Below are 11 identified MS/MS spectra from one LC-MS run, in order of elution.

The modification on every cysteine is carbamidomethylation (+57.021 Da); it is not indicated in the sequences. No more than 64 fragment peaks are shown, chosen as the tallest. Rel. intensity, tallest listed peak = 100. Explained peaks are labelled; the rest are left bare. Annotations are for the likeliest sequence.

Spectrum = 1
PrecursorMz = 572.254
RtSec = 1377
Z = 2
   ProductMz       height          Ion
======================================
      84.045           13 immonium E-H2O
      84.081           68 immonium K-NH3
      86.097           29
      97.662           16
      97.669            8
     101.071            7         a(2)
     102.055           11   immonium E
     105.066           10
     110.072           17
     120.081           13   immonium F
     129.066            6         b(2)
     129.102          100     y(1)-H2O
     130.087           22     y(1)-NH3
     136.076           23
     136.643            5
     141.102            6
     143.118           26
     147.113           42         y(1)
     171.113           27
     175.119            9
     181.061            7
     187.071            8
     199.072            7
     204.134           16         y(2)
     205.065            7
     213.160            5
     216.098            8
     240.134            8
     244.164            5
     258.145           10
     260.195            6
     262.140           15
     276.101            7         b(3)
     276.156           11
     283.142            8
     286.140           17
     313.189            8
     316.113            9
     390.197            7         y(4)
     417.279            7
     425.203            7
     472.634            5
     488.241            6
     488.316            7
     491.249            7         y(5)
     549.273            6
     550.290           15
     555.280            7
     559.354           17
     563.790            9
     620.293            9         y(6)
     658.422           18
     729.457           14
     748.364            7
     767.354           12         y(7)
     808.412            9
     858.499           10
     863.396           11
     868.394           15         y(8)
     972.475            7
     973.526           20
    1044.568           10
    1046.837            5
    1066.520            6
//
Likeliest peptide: AGM(+15.99)TFETADGK, probability 99%
Modified residues: oxidation on M3; Bonds covered: 8 of 10
Another precursor seems to contribute: VADEAVAAAAKK/2 at m/z 572.32, with b(2) 171.11, b(3) 286.14, y(4) 417.28, y(5) 488.32, y(6) 559.35, y(7) 658.42, y(8) 729.46, y(9) 858.50, y(10) 973.53, y(11) 1044.57

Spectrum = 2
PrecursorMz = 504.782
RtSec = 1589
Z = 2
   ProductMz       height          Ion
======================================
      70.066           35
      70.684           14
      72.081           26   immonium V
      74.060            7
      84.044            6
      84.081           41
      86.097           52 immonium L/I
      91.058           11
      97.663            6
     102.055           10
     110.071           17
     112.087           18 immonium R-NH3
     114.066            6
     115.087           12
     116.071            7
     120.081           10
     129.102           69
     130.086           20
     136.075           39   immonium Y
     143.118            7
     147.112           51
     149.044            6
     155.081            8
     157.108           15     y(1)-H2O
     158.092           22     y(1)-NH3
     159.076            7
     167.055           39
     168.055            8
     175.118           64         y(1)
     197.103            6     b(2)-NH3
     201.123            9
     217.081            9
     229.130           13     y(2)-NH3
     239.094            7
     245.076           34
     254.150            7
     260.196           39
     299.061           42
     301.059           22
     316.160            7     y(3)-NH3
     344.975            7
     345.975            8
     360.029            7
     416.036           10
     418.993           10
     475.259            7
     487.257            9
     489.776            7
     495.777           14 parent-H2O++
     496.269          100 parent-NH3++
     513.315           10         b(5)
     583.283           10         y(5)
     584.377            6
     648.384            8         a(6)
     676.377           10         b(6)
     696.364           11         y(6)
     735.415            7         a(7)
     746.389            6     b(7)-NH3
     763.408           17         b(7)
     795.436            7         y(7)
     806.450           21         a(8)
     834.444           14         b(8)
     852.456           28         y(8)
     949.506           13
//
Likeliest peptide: RGVISYSAR, probability 99%
Modified residues: none; Bonds covered: 8 of 8

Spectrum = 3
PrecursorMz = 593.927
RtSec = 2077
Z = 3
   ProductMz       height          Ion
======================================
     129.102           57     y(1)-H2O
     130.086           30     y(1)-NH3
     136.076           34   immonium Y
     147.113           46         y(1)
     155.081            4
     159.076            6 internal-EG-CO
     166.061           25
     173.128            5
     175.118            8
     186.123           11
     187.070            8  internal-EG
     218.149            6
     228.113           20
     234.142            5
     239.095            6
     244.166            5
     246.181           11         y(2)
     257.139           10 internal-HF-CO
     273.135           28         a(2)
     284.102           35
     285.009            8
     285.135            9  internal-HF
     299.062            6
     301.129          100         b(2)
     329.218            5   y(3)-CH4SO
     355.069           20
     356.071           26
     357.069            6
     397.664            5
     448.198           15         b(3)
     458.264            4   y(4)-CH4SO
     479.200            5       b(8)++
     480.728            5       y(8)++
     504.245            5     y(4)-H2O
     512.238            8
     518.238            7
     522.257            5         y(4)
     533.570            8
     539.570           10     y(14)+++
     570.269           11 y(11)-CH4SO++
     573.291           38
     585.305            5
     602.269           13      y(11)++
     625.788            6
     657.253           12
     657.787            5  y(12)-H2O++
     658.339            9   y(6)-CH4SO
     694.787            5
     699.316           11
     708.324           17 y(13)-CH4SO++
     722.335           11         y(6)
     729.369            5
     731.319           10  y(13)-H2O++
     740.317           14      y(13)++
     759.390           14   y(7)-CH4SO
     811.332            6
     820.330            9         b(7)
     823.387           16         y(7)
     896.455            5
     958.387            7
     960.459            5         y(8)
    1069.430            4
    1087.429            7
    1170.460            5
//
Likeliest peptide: YHFEGGEHTAEEM(+15.99)VK, probability 99%
Modified residues: oxidation on M13; Bonds covered: 10 of 14

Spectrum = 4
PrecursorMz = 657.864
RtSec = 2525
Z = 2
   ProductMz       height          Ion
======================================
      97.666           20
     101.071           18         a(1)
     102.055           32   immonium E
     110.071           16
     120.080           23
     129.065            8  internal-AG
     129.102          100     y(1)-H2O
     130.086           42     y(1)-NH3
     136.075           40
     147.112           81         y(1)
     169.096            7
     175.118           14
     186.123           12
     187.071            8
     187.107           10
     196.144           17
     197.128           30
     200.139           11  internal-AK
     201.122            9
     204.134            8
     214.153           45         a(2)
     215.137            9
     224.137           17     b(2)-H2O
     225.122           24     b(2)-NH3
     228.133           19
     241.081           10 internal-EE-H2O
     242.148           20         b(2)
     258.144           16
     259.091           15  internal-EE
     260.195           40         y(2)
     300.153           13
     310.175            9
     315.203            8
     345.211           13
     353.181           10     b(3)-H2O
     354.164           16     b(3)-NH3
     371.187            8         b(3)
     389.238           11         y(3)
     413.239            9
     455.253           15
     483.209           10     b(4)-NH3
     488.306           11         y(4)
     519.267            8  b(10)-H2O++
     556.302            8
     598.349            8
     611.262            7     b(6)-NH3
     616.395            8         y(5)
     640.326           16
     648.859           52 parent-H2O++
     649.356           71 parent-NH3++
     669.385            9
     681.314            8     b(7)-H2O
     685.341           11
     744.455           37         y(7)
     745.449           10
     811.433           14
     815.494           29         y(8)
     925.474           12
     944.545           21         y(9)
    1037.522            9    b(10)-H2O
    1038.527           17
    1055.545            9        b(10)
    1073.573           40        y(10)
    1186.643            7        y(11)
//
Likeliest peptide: QLEEAGAKVEIK, probability 99%
Modified residues: none; Bonds covered: 10 of 11

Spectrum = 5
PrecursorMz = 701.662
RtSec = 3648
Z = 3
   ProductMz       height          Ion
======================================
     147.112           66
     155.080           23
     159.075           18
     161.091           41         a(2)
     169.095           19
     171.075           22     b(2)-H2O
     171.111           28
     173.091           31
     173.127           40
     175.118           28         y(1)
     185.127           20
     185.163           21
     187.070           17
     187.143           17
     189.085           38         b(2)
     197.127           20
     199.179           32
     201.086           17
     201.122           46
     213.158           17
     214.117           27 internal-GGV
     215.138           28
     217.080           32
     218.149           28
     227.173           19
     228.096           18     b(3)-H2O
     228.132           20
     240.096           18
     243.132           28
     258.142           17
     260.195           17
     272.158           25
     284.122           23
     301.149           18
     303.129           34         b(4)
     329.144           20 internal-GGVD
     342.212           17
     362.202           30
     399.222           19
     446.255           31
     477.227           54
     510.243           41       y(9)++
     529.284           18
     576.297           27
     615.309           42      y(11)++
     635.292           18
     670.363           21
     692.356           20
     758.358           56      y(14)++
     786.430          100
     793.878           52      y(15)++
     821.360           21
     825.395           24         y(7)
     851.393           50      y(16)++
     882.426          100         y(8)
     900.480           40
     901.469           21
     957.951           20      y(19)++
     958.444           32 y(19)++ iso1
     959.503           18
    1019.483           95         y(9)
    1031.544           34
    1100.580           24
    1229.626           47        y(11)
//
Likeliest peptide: STGGVDADGNPIHGTFETTAR, probability 99%
Modified residues: none; Bonds covered: 10 of 20

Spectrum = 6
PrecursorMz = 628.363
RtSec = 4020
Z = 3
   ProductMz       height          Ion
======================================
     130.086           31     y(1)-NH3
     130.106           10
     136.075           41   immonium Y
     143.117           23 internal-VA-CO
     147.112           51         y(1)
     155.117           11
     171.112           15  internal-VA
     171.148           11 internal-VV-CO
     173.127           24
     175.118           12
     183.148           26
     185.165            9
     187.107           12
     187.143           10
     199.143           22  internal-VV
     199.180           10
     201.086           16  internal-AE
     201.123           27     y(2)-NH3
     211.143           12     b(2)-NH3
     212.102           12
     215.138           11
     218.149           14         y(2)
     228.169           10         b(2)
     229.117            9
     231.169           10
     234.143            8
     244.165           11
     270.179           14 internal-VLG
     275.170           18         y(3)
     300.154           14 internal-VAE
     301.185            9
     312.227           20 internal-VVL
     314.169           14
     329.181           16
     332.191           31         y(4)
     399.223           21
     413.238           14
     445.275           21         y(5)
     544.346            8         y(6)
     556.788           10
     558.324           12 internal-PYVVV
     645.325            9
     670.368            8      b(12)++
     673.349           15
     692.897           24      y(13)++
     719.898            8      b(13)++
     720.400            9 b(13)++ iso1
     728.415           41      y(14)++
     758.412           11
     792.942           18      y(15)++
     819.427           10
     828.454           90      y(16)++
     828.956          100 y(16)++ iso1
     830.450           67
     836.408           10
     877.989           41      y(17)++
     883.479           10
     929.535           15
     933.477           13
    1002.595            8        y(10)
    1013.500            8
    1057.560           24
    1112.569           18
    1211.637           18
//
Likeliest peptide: KVAEAPERPYVVVLGGAK, probability 99%
Modified residues: none; Bonds covered: 12 of 17

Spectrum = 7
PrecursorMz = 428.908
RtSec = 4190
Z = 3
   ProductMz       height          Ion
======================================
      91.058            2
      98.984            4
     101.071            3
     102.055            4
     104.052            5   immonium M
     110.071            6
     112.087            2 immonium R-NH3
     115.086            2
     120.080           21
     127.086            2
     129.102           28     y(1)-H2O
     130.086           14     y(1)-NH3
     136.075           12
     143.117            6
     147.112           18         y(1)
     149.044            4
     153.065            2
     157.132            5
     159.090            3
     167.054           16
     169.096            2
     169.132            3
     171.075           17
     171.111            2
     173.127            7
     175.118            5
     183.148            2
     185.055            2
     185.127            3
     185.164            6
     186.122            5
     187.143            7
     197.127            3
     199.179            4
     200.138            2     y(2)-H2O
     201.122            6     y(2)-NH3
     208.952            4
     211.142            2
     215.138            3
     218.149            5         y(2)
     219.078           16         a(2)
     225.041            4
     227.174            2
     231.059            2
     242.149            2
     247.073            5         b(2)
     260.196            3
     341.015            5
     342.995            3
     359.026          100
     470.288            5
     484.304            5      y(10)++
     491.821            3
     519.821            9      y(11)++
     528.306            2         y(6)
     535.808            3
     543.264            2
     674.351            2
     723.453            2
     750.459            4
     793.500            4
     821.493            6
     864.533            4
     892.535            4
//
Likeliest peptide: DMAGLLRPAAAAK, probability 90%
Modified residues: none; Bonds covered: 5 of 12

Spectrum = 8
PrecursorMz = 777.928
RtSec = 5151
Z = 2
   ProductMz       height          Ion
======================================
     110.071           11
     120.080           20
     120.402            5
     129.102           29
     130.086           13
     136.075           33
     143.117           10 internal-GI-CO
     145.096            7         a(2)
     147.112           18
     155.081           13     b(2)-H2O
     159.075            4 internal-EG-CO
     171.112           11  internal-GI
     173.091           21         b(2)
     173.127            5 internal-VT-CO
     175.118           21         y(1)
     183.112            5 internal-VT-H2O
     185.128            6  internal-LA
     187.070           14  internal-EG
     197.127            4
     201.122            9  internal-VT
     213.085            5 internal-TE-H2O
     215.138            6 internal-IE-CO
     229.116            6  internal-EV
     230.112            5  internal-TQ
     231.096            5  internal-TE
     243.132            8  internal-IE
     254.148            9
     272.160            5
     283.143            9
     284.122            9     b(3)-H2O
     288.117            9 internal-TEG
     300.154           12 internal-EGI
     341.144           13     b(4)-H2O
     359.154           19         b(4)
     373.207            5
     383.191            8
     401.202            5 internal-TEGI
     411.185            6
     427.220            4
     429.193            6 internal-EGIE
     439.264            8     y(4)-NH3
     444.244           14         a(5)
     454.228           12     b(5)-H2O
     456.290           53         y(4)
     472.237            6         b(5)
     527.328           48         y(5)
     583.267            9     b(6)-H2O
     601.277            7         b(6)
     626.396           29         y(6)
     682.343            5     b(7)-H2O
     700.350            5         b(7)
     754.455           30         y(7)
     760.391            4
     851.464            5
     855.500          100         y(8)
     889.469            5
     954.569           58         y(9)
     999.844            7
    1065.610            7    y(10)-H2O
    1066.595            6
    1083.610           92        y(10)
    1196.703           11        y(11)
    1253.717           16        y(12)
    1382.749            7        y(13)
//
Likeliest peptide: ATEGIEVTQVAPLAR, probability 99%
Modified residues: none; Bonds covered: 11 of 14

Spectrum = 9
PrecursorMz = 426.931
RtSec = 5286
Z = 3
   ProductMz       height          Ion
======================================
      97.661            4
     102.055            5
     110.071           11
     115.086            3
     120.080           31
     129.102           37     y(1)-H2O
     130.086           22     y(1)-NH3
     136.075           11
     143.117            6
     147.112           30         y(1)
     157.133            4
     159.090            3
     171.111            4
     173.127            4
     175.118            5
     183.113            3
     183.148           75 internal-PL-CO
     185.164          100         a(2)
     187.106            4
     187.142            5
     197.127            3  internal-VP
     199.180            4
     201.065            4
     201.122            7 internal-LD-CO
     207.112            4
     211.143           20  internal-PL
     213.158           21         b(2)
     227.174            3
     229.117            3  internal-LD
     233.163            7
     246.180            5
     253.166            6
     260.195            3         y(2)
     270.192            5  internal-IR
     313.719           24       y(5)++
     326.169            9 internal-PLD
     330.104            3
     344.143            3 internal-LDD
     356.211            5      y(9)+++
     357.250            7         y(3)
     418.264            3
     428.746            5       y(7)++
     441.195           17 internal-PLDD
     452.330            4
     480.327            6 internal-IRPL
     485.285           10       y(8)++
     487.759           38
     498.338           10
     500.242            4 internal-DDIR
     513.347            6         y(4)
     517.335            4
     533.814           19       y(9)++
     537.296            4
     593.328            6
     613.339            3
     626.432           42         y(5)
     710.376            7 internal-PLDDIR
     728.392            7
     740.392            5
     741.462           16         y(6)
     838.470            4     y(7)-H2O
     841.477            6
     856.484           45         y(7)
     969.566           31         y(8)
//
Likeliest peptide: LVPLDDIRPLK, probability 99%
Modified residues: none; Bonds covered: 9 of 10

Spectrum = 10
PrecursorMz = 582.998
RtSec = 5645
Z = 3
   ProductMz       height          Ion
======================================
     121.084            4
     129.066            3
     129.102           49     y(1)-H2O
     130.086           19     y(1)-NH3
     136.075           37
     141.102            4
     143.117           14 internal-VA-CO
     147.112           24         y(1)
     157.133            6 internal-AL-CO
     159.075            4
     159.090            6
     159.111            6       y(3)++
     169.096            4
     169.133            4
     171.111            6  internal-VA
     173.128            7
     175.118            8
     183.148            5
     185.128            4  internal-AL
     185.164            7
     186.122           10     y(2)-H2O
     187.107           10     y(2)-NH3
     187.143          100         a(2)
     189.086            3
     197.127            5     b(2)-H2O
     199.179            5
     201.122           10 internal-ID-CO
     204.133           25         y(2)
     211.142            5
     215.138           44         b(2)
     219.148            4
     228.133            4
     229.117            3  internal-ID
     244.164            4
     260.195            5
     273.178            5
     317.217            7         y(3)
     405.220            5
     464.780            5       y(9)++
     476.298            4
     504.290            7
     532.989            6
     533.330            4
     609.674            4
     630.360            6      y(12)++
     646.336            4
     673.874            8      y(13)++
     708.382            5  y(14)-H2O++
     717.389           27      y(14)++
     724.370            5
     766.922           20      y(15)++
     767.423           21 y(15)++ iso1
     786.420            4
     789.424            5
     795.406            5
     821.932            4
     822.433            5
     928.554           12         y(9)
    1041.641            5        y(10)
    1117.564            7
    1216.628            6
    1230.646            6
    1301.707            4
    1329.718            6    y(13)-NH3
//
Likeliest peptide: TLVSSSMIDRVVAALGK, probability 99%
Modified residues: none; Bonds covered: 9 of 16

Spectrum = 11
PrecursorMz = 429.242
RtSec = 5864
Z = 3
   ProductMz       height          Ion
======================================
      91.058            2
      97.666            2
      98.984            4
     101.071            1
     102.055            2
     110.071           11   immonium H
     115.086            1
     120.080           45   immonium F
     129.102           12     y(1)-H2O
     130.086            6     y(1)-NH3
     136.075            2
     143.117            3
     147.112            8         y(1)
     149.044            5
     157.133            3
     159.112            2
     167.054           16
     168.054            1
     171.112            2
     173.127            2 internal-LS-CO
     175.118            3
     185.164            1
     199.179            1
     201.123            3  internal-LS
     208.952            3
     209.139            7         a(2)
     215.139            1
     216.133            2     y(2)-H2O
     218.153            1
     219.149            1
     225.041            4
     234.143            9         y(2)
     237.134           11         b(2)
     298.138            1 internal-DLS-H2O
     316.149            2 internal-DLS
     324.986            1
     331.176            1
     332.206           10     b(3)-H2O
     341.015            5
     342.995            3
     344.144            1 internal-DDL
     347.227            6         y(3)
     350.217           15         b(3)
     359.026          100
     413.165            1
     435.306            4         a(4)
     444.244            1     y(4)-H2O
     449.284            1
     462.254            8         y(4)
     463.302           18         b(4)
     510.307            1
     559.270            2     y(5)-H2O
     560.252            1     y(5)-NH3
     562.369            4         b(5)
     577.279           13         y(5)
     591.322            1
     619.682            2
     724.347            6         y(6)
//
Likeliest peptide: HVLIVFDDLSK, probability 99%
Modified residues: none; Bonds covered: 9 of 10

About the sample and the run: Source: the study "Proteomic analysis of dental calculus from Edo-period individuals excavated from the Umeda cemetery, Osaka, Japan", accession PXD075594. Experimental condition: organism: Homo sapiens; material: dental calculus (archaeological). The digesting enzyme was trypsin. The instrument in this experiment was Q Exactive Plus; ions were fragmented by HCD.